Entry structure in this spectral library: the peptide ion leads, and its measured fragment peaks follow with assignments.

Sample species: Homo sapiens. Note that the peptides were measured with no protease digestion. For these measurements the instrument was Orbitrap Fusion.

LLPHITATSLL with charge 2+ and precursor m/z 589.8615
• Mz=86.096 | height=39 | ion=imm(L/I)
• Mz=101.071 | height=2
• Mz=120.080 | height=5
• Mz=129.102 | height=5
• Mz=132.102 | height=7 | ion=y1
• Mz=136.075 | height=17
• Mz=143.118 | height=4
• Mz=166.061 | height=2
• Mz=173.128 | height=5
• Mz=173.479 | height=4
• Mz=199.180 | height=8 | ion=a2
• Mz=201.124 | height=3
• Mz=203.139 | height=4
• Mz=207.124 | height=2
• Mz=215.139 | height=2
• Mz=216.099 | height=2
• Mz=227.176 | height=5 | ion=b2
• Mz=235.119 | height=10
• Mz=243.135 | height=2
• Mz=245.186 | height=5 | ion=y2
• Mz=332.220 | height=2 | ion=y3
• Mz=340.679 | height=2
• Mz=348.203 | height=5 | ion=int. LPH
• Mz=421.208 | height=2
• Mz=431.241 | height=2
• Mz=431.262 | height=2
• Mz=467.772 | height=5 | ion=b9++
• Mz=474.781 | height=3
• Mz=476.777 | height=2 | ion=y9++
• Mz=488.776 | height=8
• Mz=510.316 | height=3
• Mz=520.287 | height=3 | ion=int. PHITA
• Mz=531.318 | height=2
• Mz=546.379 | height=2 | ion=a5
• Mz=574.375 | height=3 | ion=b5
• Mz=580.316 | height=3
• Mz=580.855 | height=3 | ion=p-H2O++
• Mz=594.038 | height=2
• Mz=603.327 | height=4
• Mz=648.335 | height=4
• Mz=672.345 | height=4
• Mz=675.418 | height=4 | ion=b6
• Mz=680.867 | height=2
• Mz=690.360 | height=4
• Mz=728.447 | height=2 | ion=b7-H2O
• Mz=746.457 | height=3 | ion=b7
• Mz=803.437 | height=4
• Mz=840.482 | height=4
• Mz=845.506 | height=3
• Mz=847.506 | height=5 | ion=b8
• Mz=863.465 | height=9
• Mz=897.492 | height=5
• Mz=898.515 | height=12
• Mz=916.524 | height=31 | ion=b9-H2O
• Mz=934.536 | height=33 | ion=b9
• Mz=952.548 | height=9 | ion=y9
• Mz=958.527 | height=3
• Mz=976.547 | height=40
• Mz=1008.572 | height=3
• Mz=1029.609 | height=35 | ion=b10-H2O
• Mz=1047.620 | height=18 | ion=b10
• Mz=1089.632 | height=33
• Mz=1178.372 | height=12
• Mz=1178.713 | height=100 | ion=p
Probability correct: 0.99

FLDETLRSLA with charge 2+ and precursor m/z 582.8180
• Mz=86.096 | height=4 | ion=imm(L/I)
• Mz=120.080 | height=18 | ion=imm(F)
• Mz=201.123 | height=1 | ion=int. SL
• Mz=233.165 | height=14 | ion=a2
• Mz=245.077 | height=2 | ion=int. DE
• Mz=261.160 | height=5 | ion=b2
• Mz=328.114 | height=1 | ion=int. DET-H2O
• Mz=346.125 | height=1 | ion=int. DET
• Mz=376.187 | height=2 | ion=b3
• Mz=446.272 | height=2 | ion=y4
• Mz=559.357 | height=4 | ion=y5
• Mz=606.279 | height=1 | ion=b5
• Mz=615.310 | height=1
• Mz=660.404 | height=8 | ion=y6
• Mz=702.344 | height=1
• Mz=719.364 | height=1 | ion=b6
• Mz=771.436 | height=2 | ion=y7-H2O
• Mz=787.431 | height=2
• Mz=789.445 | height=10 | ion=y7
• Mz=815.427 | height=2
• Mz=875.462 | height=4 | ion=b7
• Mz=886.464 | height=3 | ion=y8-H2O
• Mz=904.473 | height=47 | ion=y8
• Mz=944.484 | height=2 | ion=b8-H2O
• Mz=962.494 | height=6 | ion=b8
• Mz=1017.557 | height=6 | ion=y9
• Mz=1029.573 | height=2
• Mz=1047.587 | height=13 | ion=a9
• Mz=1057.569 | height=6 | ion=b9-H2O
• Mz=1075.578 | height=14 | ion=b9
• Mz=1146.616 | height=4
• Mz=1164.627 | height=100 | ion=p
Probability correct: 0.99

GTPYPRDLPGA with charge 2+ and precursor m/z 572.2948
• Mz=86.060 | height=1
• Mz=86.096 | height=6 | ion=imm(L/I)
• Mz=113.071 | height=2
• Mz=131.081 | height=3 | ion=a2
• Mz=136.076 | height=3 | ion=imm(Y)
• Mz=155.081 | height=1 | ion=int. PG
• Mz=159.076 | height=3 | ion=b2
• Mz=159.113 | height=5
• Mz=173.480 | height=1
• Mz=187.107 | height=3
• Mz=233.128 | height=12 | ion=int. PY-CO
• Mz=244.129 | height=8 | ion=y3
• Mz=254.161 | height=2 | ion=int. PR
• Mz=261.123 | height=4 | ion=int. PY
• Mz=300.192 | height=2
• Mz=352.161 | height=4
• Mz=369.188 | height=2 | ion=int. PRD
• Mz=437.251 | height=1
• Mz=479.263 | height=2
• Mz=482.272 | height=1 | ion=int. PRDL
• Mz=544.285 | height=1
• Mz=629.304 | height=4 | ion=int. PYPRD
• Mz=636.345 | height=1 | ion=int. PRDLPG
• Mz=654.354 | height=1
• Mz=657.368 | height=18
• Mz=714.393 | height=3
• Mz=725.393 | height=44 | ion=y7
• Mz=742.386 | height=5 | ion=int. PYPRDL
• Mz=772.393 | height=3
• Mz=787.370 | height=2 | ion=b7
• Mz=810.346 | height=1
• Mz=839.442 | height=1
• Mz=843.431 | height=6
• Mz=872.464 | height=2 | ion=a8
• Mz=888.455 | height=10 | ion=y8
• Mz=896.467 | height=1
• Mz=900.456 | height=10 | ion=b8
• Mz=914.469 | height=1
• Mz=956.514 | height=10
• Mz=985.509 | height=100 | ion=y9
• Mz=1125.569 | height=12
• Mz=1143.580 | height=80 | ion=p
Probability correct: 0.99

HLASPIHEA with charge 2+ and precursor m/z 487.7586
• Mz=84.080 | height=4
• Mz=86.096 | height=4 | ion=imm(L/I)
• Mz=110.071 | height=21 | ion=imm(H)
• Mz=129.102 | height=4
• Mz=173.481 | height=2
• Mz=178.134 | height=2
• Mz=223.155 | height=4 | ion=a2
• Mz=251.150 | height=7 | ion=b2
• Mz=267.108 | height=2
• Mz=304.177 | height=1 | ion=b3-H2O
• Mz=356.156 | height=3 | ion=y3
• Mz=391.208 | height=1 | ion=b4-H2O
• Mz=409.219 | height=1 | ion=b4
• Mz=506.272 | height=1 | ion=b5
• Mz=619.356 | height=5 | ion=b6
• Mz=724.361 | height=4 | ion=y7
• Mz=733.383 | height=1
• Mz=756.429 | height=5
• Mz=803.402 | height=2
• Mz=837.445 | height=1 | ion=y8
• Mz=860.422 | height=3
• Mz=885.455 | height=3 | ion=b8
• Mz=974.503 | height=100 | ion=p
Probability correct: 0.99

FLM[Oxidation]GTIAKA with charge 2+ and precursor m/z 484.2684
• Mz=84.043 | height=6
• Mz=84.080 | height=4 | ion=imm(K-NH3)
• Mz=86.096 | height=38 | ion=imm(L/I)
• Mz=101.070 | height=6
• Mz=105.066 | height=6
• Mz=110.071 | height=6
• Mz=118.086 | height=4
• Mz=120.080 | height=20 | ion=imm(F)
• Mz=129.102 | height=12
• Mz=173.482 | height=4
• Mz=180.102 | height=2
• Mz=181.060 | height=2
• Mz=185.165 | height=7
• Mz=200.139 | height=3 | ion=y2-H2O
• Mz=205.064 | height=3
• Mz=213.159 | height=5
• Mz=216.098 | height=6
• Mz=218.149 | height=4 | ion=y2
• Mz=233.165 | height=10 | ion=a2
• Mz=238.079 | height=3
• Mz=242.150 | height=2
• Mz=261.159 | height=5 | ion=b2
• Mz=288.101 | height=2
• Mz=289.187 | height=2 | ion=y3
• Mz=349.674 | height=3
• Mz=355.172 | height=3
• Mz=363.671 | height=5
• Mz=372.184 | height=4
• Mz=408.195 | height=2 | ion=b3
• Mz=412.194 | height=3
• Mz=413.704 | height=3
• Mz=419.170 | height=2
• Mz=425.680 | height=2
• Mz=462.722 | height=2
• Mz=475.216 | height=3
• Mz=475.731 | height=4
• Mz=521.258 | height=15
• Mz=549.253 | height=13
• Mz=560.341 | height=6 | ion=y6
• Mz=585.257 | height=15
• Mz=613.252 | height=42
• Mz=624.259 | height=2
• Mz=625.264 | height=6
• Mz=634.276 | height=3
• Mz=634.343 | height=4
• Mz=643.377 | height=4 | ion=y7-CH4SO
• Mz=652.328 | height=4
• Mz=662.339 | height=5
• Mz=698.340 | height=2
• Mz=707.376 | height=17 | ion=y7
• Mz=726.336 | height=11
• Mz=729.415 | height=3
• Mz=737.272 | height=1
• Mz=751.396 | height=36
• Mz=754.306 | height=6
• Mz=790.396 | height=7
• Mz=820.462 | height=2 | ion=y8
• Mz=850.350 | height=2
• Mz=854.393 | height=67
• Mz=922.930 | height=2
• Mz=939.483 | height=21
• Mz=950.398 | height=5
• Mz=967.477 | height=100
• Mz=1051.380 | height=3
Probability correct: 0.99